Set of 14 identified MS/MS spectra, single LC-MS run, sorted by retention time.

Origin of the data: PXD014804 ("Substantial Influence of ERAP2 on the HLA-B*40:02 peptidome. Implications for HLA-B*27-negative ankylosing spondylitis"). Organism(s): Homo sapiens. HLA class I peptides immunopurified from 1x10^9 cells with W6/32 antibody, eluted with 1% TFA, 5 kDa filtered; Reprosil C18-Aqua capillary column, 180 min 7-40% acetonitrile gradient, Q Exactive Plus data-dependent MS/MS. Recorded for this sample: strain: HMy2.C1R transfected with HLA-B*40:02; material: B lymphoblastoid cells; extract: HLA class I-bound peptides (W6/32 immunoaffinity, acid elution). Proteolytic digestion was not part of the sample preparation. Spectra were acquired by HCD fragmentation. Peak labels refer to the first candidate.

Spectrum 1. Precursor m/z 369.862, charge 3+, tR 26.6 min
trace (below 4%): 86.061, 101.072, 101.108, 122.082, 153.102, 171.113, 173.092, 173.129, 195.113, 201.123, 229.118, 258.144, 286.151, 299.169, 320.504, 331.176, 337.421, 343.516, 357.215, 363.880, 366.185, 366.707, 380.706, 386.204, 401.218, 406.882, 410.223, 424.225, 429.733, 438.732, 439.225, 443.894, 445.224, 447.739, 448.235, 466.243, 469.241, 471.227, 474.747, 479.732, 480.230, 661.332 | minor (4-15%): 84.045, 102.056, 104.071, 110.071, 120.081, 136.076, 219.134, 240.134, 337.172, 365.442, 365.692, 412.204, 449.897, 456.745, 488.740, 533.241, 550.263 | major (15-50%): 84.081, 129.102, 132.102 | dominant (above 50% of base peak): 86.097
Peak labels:
m/z 84.05: immonium E-H2O
m/z 84.08: immonium K-NH3
m/z 86.10: immonium L/I
m/z 101.07: immonium Q
m/z 101.11: a1
m/z 102.06: immonium E
m/z 132.10: y1
m/z 201.12: y2-H2O
m/z 219.13: y2
m/z 229.12: internal-VE
m/z 240.13: b2-H2O
m/z 258.14: b2
m/z 331.18: b5^2
m/z 357.22: internal-KVE
m/z 380.71: b6^2
m/z 386.20: b3
m/z 445.22: b7^2
m/z 469.24: b4-CH4SO
m/z 479.73: b8-H2O^2
m/z 480.23: b8-NH3^2
m/z 488.74: b8^2
m/z 533.24: b4
m/z 661.33: b5
Candidate: KEQM(ox)KVESL (prob. 0.99)

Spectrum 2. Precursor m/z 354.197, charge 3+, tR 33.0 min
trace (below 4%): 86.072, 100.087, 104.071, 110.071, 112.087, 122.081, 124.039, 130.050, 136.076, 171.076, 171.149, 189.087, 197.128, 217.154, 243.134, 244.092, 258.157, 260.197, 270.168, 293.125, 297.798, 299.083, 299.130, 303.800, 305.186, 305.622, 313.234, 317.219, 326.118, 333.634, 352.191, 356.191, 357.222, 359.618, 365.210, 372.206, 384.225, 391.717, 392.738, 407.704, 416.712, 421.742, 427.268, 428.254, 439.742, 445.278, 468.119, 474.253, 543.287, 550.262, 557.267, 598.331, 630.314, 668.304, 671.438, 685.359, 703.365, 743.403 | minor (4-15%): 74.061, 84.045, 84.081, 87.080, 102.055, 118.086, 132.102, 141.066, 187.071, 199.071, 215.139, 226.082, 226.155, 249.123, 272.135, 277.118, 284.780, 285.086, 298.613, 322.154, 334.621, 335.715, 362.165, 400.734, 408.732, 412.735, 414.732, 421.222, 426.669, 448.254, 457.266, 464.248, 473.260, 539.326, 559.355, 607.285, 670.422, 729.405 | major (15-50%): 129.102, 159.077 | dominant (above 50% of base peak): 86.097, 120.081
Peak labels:
m/z 84.05: immonium E-H2O
m/z 84.08: immonium K-NH3
m/z 86.10: immonium L/I
m/z 102.06: immonium E
m/z 120.08: immonium F
m/z 132.10: y1
m/z 249.12: a2
m/z 260.20: y2
m/z 277.12: b2
m/z 317.22: y3
m/z 335.72: y6^2
m/z 384.23: y7-NH3^2
m/z 392.74: y7^2
m/z 427.27: y4-H2O
m/z 428.25: y4-NH3
m/z 445.28: y4
m/z 448.25: y8-H2O^2
m/z 457.27: y8^2
m/z 670.42: y6
Candidate: FENPKQGKL (prob. 0.99)

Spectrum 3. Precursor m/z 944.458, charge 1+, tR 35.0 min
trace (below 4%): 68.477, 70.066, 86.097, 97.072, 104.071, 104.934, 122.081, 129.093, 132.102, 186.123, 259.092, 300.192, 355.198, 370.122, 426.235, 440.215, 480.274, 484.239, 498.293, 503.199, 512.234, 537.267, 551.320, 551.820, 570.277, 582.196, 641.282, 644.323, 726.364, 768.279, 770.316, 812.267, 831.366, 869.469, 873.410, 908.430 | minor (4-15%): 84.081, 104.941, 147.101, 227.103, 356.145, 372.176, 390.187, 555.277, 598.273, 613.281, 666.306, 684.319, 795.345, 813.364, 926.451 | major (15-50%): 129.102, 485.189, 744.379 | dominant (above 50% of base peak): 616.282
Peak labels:
m/z 70.07: immonium P
m/z 84.08: immonium K-NH3
m/z 86.10: immonium L/I
m/z 132.10: y1
m/z 227.10: internal-PE
m/z 259.09: internal-EE
m/z 355.20: internal-EKP
m/z 356.15: internal-PEE
m/z 372.18: y3-H2O
m/z 390.19: y3
m/z 426.24: b4
m/z 484.24: internal-EKPE
m/z 485.19: internal-PEEE
m/z 537.27: b5-H2O
m/z 555.28: b5
m/z 598.27: y5-H2O
m/z 616.28: y5
m/z 666.31: b6-H2O
m/z 684.32: b6
m/z 726.36: y6-H2O
m/z 744.38: y6
m/z 795.35: b7-H2O
m/z 813.36: b7
m/z 926.45: precursor-H2O
Candidate: AEKPEEEL (prob. 0.99)

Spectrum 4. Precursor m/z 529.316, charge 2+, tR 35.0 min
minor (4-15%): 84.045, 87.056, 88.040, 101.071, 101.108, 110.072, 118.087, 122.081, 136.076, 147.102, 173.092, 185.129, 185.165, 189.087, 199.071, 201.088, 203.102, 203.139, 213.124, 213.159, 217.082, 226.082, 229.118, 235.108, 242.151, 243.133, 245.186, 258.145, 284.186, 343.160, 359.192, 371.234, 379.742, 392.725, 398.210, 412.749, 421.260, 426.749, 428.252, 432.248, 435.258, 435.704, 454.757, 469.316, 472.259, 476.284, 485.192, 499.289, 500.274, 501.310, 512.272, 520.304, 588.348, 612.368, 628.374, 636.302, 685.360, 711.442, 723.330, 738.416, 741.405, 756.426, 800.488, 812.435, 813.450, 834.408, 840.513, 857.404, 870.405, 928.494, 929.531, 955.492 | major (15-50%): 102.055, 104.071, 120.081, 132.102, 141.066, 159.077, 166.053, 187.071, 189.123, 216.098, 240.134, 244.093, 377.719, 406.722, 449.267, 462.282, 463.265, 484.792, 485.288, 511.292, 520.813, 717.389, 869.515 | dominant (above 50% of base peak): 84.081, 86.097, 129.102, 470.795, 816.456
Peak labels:
m/z 84.05: immonium E-H2O
m/z 84.08: immonium K-NH3
m/z 86.10: immonium L/I
m/z 101.07: immonium Q
m/z 101.11: a1
m/z 102.06: immonium E
m/z 189.12: y2
m/z 240.13: b2-H2O
m/z 258.15: b2
m/z 426.75: b7-NH3^2
m/z 435.26: b7^2
m/z 476.28: b8-NH3^2
m/z 484.79: b8^2
m/z 500.27: b4
m/z 628.37: b5
m/z 738.42: b6-H2O
m/z 756.43: b6
m/z 800.49: y7
m/z 869.52: b7
m/z 929.53: y8
Candidate: KELEKQLVA (prob. 0.99)
Likely co-fragmented peptide: NEVERTQAL/2 at m/z 530.28, with y1 132.10, y2 203.14, b2 244.09, b3 343.16, y4 432.25, y5 588.35, y6 717.39, y7 816.46

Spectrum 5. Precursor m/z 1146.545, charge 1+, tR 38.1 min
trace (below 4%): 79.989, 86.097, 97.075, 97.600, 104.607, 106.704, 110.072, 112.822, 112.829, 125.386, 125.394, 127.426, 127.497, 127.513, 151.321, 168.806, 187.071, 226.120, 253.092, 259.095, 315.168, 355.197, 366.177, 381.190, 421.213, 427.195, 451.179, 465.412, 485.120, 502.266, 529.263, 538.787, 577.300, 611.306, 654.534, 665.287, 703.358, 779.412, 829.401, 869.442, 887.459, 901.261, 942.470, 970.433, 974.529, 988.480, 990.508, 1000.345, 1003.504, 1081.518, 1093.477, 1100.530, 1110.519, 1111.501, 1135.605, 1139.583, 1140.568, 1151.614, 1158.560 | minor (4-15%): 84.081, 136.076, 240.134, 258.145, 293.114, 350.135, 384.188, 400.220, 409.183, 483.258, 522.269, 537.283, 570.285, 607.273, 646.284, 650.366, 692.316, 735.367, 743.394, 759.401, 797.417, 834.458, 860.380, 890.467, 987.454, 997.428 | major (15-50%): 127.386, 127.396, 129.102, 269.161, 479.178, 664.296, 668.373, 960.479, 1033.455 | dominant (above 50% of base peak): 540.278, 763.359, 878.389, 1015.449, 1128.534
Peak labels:
m/z 84.08: immonium K-NH3
m/z 86.10: immonium L/I
m/z 110.07: immonium H
m/z 136.08: immonium Y
m/z 187.07: b2
m/z 240.13: internal-EK-H2O
m/z 253.09: internal-DH
m/z 258.15: internal-EK
m/z 269.16: y2
m/z 293.11: internal-EY
m/z 315.17: internal-EKG
m/z 350.14: b3
m/z 366.18: y3-H2O
m/z 384.19: y3
m/z 400.22: internal-KGVD
m/z 409.18: internal-GVDH
m/z 451.18: a4
m/z 479.18: b4
m/z 483.26: y4
m/z 522.27: y5-H2O
m/z 540.28: y5
m/z 607.27: b5
m/z 646.28: b6-H2O
m/z 650.37: y6-H2O
m/z 664.30: b6
m/z 668.37: y6
m/z 735.37: a7
m/z 763.36: b7
m/z 779.41: y7-H2O
m/z 797.42: y7
m/z 860.38: b8-H2O
m/z 878.39: b8
m/z 942.47: y8-H2O
m/z 960.48: y8
m/z 987.45: a9
m/z 1015.45: b9
m/z 1128.53: precursor-H2O
Candidate: GEYEKGVDHL (prob. 0.99)

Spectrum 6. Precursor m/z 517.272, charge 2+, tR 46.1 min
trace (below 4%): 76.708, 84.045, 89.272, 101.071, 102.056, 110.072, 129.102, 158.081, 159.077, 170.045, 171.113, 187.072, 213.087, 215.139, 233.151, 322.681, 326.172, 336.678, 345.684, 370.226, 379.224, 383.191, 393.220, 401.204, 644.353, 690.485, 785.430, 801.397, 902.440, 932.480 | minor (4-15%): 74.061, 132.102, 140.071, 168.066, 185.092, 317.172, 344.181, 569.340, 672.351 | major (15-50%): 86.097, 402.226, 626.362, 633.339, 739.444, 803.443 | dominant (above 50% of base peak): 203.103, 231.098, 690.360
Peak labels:
m/z 74.06: a1
m/z 84.05: immonium E-H2O
m/z 86.10: immonium L/I
m/z 102.06: immonium E
m/z 132.10: y1
m/z 171.11: internal-IG
m/z 203.10: a2
m/z 213.09: b2-H2O
m/z 215.14: y2-H2O
m/z 231.10: b2
m/z 233.15: y2
m/z 317.17: y5^2
m/z 326.17: b3-H2O
m/z 336.68: y6-H2O^2
m/z 344.18: b3
m/z 345.68: y6^2
m/z 370.23: y7-CH4SO^2
m/z 383.19: b4-H2O
m/z 393.22: y7-H2O^2
m/z 401.20: b4
m/z 402.23: y7^2
m/z 569.34: y5-CH4SO
m/z 626.36: y6-CH4SO
m/z 633.34: y5
m/z 672.35: y6-H2O
m/z 690.36: y6
m/z 739.44: y7-CH4SO
m/z 785.43: y7-H2O
m/z 801.40: b7
m/z 803.44: y7
m/z 902.44: b8
m/z 932.48: y8
Candidate: TEIGPRM(ox)TL (prob. 0.99)

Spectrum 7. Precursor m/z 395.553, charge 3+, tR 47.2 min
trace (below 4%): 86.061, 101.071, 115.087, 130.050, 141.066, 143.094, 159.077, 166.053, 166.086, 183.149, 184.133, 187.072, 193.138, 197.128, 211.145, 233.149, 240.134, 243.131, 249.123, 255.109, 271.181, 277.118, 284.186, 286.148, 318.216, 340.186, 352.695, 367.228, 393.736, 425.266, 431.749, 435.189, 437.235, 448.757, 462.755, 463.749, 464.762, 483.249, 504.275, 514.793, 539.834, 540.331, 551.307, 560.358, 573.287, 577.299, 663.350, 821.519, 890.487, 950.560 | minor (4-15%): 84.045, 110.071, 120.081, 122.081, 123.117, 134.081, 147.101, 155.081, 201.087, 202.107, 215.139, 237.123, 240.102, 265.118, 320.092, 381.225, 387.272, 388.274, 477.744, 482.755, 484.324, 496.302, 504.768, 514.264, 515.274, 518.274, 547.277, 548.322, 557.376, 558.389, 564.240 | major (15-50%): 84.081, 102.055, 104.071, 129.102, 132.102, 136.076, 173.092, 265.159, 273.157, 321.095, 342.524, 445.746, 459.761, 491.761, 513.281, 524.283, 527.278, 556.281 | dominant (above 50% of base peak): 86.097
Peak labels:
m/z 84.05: immonium E-H2O
m/z 84.08: immonium K-NH3
m/z 86.10: immonium L/I
m/z 102.06: immonium E
m/z 110.07: immonium H
m/z 132.10: y1
m/z 136.08: immonium Y
m/z 240.13: b2-H2O
m/z 340.19: internal-PLE
m/z 381.23: b6^2
m/z 437.24: b7-NH3^2
m/z 445.75: b7^2
m/z 518.27: b8-H2O^2
m/z 527.28: b8^2
m/z 551.31: b4
m/z 890.49: b7
Candidate: KERHPLEYL (prob. 0.90)

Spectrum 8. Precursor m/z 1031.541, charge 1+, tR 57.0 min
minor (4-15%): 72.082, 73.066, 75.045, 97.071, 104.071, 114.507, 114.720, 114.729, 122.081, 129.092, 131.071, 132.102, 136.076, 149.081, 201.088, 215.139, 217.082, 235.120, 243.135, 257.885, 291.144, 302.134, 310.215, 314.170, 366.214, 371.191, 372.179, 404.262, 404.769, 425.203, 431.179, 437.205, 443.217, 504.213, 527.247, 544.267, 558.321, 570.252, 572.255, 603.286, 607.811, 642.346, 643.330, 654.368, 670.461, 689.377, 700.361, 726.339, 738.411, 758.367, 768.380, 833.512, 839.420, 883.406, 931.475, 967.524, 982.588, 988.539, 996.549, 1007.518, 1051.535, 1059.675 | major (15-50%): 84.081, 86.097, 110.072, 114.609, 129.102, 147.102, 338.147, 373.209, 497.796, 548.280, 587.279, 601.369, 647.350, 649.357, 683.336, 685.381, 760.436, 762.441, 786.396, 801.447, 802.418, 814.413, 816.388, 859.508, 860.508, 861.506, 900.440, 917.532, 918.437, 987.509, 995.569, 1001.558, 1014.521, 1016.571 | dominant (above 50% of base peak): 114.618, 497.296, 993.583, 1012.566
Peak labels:
m/z 86.10: immonium L/I
m/z 132.10: y1
m/z 243.14: y2-H2O
m/z 302.13: b3
m/z 314.17: y3-H2O
m/z 431.18: b4
m/z 570.25: b5-NH3
m/z 587.28: b5
m/z 601.37: y5
m/z 683.34: b6-NH3
m/z 700.36: b6
m/z 801.45: y7
m/z 883.41: b8-NH3
m/z 900.44: b8
m/z 1014.52: precursor-NH3
Candidate: TEAERLAEL (prob. 0.90)

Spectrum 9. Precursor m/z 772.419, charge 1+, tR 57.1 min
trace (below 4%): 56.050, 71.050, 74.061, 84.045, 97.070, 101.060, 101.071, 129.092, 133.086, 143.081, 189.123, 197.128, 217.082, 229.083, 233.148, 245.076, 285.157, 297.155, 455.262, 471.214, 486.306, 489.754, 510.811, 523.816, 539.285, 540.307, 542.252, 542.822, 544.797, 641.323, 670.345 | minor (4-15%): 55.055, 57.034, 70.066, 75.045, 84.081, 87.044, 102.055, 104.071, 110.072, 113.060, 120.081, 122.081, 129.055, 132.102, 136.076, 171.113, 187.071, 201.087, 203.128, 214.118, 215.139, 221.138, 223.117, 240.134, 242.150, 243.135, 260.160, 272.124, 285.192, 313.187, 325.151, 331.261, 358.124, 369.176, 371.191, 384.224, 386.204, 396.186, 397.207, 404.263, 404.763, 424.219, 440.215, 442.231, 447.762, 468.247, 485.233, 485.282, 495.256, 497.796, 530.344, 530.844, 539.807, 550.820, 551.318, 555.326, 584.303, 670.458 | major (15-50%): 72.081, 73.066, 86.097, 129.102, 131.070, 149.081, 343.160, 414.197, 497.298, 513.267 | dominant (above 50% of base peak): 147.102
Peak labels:
m/z 72.08: immonium V
m/z 84.05: immonium E-H2O
m/z 86.10: immonium L/I
m/z 102.06: immonium E
m/z 132.10: y1
m/z 171.11: y2-H2O
m/z 189.12: y2
m/z 201.09: b2
m/z 214.12: internal-AAA
m/z 242.15: y3-H2O
m/z 260.16: y3
m/z 272.12: b3
m/z 313.19: internal-AAAV
m/z 325.15: b4-H2O
m/z 343.16: b4
m/z 386.20: a5
m/z 396.19: b5-H2O
m/z 414.20: b5
m/z 495.26: b6-H2O
m/z 513.27: b6
m/z 584.30: b7
m/z 641.32: b8
Candidate: AEAAAVAGL (prob. 0.98)

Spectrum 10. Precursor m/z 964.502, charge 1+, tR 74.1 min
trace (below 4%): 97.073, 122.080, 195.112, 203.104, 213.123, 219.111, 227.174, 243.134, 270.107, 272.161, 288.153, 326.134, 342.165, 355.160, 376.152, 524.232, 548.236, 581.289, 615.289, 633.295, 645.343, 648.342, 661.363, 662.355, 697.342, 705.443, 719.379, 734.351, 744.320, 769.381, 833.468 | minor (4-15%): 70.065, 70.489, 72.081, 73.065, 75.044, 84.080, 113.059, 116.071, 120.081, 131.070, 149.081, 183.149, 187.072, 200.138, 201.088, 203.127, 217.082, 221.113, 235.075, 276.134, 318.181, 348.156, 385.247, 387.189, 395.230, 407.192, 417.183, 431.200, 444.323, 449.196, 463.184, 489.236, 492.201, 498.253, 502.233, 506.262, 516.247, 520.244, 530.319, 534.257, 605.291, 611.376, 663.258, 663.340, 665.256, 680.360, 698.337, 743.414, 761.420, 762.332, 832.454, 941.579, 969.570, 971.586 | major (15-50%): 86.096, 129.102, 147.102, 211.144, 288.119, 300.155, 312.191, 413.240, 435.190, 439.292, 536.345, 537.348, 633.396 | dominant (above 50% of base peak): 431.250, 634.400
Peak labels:
m/z 70.07: immonium P
m/z 72.08: immonium V
m/z 86.10: immonium L/I
m/z 120.08: immonium F
m/z 203.10: y2-H2O
m/z 217.08: b2
m/z 221.11: y2
m/z 288.12: b3
m/z 312.19: internal-PLT
m/z 318.18: internal-AFV
m/z 348.16: internal-EAF
m/z 407.19: a4
m/z 413.24: y4-H2O
m/z 431.25: y4
m/z 435.19: b4
m/z 506.26: a5
m/z 516.25: b5-H2O
m/z 530.32: y5
m/z 534.26: b5
Candidate: SEAFVPLTT (prob. 0.99)

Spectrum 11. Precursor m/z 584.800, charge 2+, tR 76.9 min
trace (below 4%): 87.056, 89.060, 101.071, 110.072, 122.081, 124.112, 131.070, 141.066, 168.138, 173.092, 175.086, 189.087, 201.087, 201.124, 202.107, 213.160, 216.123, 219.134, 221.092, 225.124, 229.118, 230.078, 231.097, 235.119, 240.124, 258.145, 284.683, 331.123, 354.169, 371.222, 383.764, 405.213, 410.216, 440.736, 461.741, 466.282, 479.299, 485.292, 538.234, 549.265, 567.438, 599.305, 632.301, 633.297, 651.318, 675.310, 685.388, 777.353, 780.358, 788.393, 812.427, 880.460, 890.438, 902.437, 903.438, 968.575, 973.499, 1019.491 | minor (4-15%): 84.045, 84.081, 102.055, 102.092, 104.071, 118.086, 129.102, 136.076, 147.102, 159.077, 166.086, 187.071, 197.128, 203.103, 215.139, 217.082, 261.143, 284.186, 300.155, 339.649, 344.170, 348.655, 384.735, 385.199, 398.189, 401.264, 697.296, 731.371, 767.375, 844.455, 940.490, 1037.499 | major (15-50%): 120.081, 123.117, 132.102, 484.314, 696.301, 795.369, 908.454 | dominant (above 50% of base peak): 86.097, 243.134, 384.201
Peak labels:
m/z 84.05: immonium E-H2O
m/z 84.08: immonium K-NH3
m/z 86.10: immonium L/I
m/z 102.06: immonium E
m/z 120.08: immonium F
m/z 132.10: y1
m/z 213.16: internal-VL
m/z 243.13: y2-H2O
m/z 258.15: b2
m/z 261.14: y2
m/z 339.65: b6-H2O^2
m/z 348.66: b6^2
m/z 398.19: b7^2
m/z 405.21: b3
m/z 549.27: b5
m/z 632.30: b6-CH4SO
m/z 696.30: b6
m/z 731.37: b7-CH4SO
m/z 767.38: a7
m/z 777.35: b7-H2O
m/z 795.37: b7
m/z 844.46: b8-CH4SO
m/z 880.46: a8
m/z 890.44: b8-H2O
m/z 908.45: b8
m/z 973.50: b9-CH4SO
m/z 1019.49: b9-H2O
m/z 1037.50: b9
Candidate: KEFGSM(ox)VLEL (prob. 0.99)

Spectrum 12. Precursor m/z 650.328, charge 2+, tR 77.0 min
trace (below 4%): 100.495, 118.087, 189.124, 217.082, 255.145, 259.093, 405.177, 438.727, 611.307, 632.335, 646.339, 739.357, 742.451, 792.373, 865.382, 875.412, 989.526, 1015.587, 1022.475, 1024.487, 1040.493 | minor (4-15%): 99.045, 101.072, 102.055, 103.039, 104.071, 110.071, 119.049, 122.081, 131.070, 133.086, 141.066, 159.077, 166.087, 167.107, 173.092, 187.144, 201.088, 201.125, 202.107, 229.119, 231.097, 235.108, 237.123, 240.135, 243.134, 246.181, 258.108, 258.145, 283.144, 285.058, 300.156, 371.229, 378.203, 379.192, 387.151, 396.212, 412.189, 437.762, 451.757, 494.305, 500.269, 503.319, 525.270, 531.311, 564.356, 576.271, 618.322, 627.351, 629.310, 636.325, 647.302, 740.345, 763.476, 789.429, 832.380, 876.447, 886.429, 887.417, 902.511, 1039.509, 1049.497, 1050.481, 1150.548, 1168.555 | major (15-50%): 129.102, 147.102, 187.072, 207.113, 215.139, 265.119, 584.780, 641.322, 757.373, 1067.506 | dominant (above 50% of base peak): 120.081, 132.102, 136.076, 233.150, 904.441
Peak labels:
m/z 101.07: immonium Q
m/z 102.06: immonium E
m/z 120.08: immonium F
m/z 132.10: y1
m/z 136.08: immonium Y
m/z 215.14: y2-H2O
m/z 231.10: internal-EE-CO
m/z 233.15: y2
m/z 237.12: internal-YT-CO
m/z 240.14: b2-H2O
m/z 243.13: internal-EL
m/z 258.11: internal-EQ
m/z 258.15: b2
m/z 259.09: internal-EE
m/z 265.12: internal-YT
m/z 371.23: b3
m/z 378.20: y3-H2O
m/z 379.19: b6^2
m/z 387.15: internal-EEQ
m/z 396.21: y3
m/z 405.18: internal-EQF
m/z 412.19: internal-FYT
m/z 500.27: b4
m/z 525.27: y4-H2O
m/z 576.27: b9-NH3^2
m/z 584.78: b9^2
m/z 611.31: b5-H2O
m/z 629.31: b5
m/z 641.32: precursor-H2O^2
m/z 739.36: b6-H2O
m/z 740.35: b6-NH3
m/z 757.37: b6
m/z 876.45: a7
m/z 886.43: b7-H2O
m/z 887.42: b7-NH3
m/z 904.44: b7
m/z 1039.51: a8
m/z 1049.50: b8-H2O
m/z 1050.48: b8-NH3
m/z 1067.51: b8
m/z 1150.55: b9-H2O
m/z 1168.56: b9
Candidate: KELEEQFYTL (prob. 0.99)

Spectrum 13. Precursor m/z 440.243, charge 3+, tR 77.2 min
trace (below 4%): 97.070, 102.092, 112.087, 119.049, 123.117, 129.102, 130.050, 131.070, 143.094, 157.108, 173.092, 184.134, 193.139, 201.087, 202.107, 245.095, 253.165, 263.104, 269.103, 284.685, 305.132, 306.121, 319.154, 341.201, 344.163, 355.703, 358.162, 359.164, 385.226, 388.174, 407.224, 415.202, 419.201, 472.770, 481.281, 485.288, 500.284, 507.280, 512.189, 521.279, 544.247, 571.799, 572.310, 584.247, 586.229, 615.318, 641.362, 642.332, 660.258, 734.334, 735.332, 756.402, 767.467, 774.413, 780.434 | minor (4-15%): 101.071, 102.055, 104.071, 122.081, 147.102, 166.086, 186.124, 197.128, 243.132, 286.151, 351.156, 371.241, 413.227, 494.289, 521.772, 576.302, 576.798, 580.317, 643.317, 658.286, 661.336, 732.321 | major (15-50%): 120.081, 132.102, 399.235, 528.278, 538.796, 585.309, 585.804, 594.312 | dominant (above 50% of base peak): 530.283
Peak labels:
m/z 101.07: immonium Q
m/z 102.06: immonium E
m/z 112.09: immonium R-NH3
m/z 120.08: immonium F
m/z 132.10: y1
m/z 243.13: y2-NH3
m/z 263.10: internal-FD
m/z 286.15: b2
m/z 358.16: y3-NH3
m/z 371.24: a3
m/z 399.24: b3
m/z 419.20: internal-RFD
m/z 472.77: b7^2
m/z 500.28: a4
m/z 521.28: b8-H2O^2
m/z 521.77: b8-NH3^2
m/z 528.28: b4
m/z 530.28: b8^2
m/z 585.31: b9-H2O^2
m/z 585.80: b9-NH3^2
m/z 594.31: b9^2
m/z 641.36: b5
m/z 661.34: y5-NH3
m/z 774.41: y6-NH3
m/z 780.43: b6-NH3
Candidate: REIEIRFDQL (prob. 0.99)

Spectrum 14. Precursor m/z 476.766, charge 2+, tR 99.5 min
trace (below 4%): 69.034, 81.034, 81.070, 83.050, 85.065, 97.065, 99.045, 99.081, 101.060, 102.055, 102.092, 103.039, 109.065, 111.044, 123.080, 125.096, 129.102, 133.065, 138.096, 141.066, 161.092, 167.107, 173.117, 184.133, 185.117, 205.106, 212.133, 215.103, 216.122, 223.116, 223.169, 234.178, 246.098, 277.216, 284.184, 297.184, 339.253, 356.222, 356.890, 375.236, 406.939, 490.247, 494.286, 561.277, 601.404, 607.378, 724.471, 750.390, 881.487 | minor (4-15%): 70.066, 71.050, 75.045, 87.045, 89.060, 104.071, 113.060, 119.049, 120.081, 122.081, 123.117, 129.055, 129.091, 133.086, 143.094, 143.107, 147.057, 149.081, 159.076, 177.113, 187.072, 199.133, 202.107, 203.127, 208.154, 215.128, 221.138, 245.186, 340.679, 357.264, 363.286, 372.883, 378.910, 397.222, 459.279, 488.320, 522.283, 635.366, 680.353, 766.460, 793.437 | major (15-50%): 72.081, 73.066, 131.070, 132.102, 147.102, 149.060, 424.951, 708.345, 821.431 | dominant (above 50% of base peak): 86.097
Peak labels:
m/z 86.10: immonium L/I
m/z 120.08: immonium F
m/z 132.10: y1
m/z 159.08: a2
m/z 187.07: b2
m/z 245.19: y2
m/z 522.28: internal-FRAF
m/z 561.28: b5
m/z 680.35: a6
m/z 708.35: b6
m/z 766.46: y6
m/z 793.44: a7
m/z 821.43: b7
m/z 881.49: y7
Candidate: ADFRAFLL (prob. 0.99)